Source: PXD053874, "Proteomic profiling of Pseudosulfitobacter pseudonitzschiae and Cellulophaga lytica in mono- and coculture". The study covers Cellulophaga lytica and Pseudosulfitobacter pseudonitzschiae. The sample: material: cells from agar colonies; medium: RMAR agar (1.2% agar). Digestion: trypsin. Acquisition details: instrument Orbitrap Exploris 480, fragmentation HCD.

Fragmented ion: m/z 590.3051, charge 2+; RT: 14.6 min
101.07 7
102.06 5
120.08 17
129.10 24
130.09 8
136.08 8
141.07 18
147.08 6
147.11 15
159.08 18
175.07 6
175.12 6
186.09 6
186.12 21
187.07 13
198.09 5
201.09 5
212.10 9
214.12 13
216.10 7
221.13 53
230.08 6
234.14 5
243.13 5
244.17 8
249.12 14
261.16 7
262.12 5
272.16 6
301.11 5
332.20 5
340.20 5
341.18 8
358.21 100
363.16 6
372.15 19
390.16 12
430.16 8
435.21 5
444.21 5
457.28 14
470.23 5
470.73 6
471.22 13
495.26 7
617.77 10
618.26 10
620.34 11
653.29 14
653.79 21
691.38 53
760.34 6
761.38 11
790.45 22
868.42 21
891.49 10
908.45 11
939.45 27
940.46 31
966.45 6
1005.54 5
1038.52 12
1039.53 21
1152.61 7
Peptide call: SSNTVAYVPNK
ID confidence: almost certain
Mods: none | Formula: C51H82N14O18 | Precursor mass error: +2.1 ppm | Share of listed intensity explained: 41% | Cleavages seen: 9 of 10 | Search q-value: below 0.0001 | Protein: Adenosylhomocysteinase (ahcY, F0RE81) | Location: 2-12 | Order not fixed by the main ion series: none
Identified fragments:
101.07 7 none
102.06 5 none
120.08 17 none
129.10 24 y1-H2O
130.09 8 y1-NH3
136.08 8 imm(Y)
141.07 18 none
147.08 6 a2
147.11 15 y1
159.08 18 none
175.07 6 b2
175.12 6 none
186.09 6 none
186.12 21 none
187.07 13 none
198.09 5 none
201.09 5 none
212.10 9 none
214.12 13 none
216.10 7 none
221.13 53 none
230.08 6 none
234.14 5 none
243.13 5 none
244.17 8 none
249.12 14 none
261.16 7 y2
262.12 5 none
272.16 6 int TVA
301.11 5 none
332.20 5 none
340.20 5 y3-H2O
341.18 8 y3-NH3
358.21 100 y3
363.16 6 none
372.15 19 b4-H2O
390.16 12 b4
430.16 8 none
435.21 5 none
444.21 5 none
457.28 14 y4
470.23 5 none
470.73 6 none
471.22 13 b5-H2O
495.26 7 none
617.77 10 none
618.26 10 none
620.34 11 y5
653.29 14 none
653.79 21 none
691.38 53 y6
760.34 6 none
761.38 11 none
790.45 22 y7
868.42 21 none
891.49 10 y8
908.45 11 none
939.45 27 none
940.46 31 none
966.45 6 none
1005.54 5 y9
1038.52 12 none
1039.53 21 none
1152.61 7 none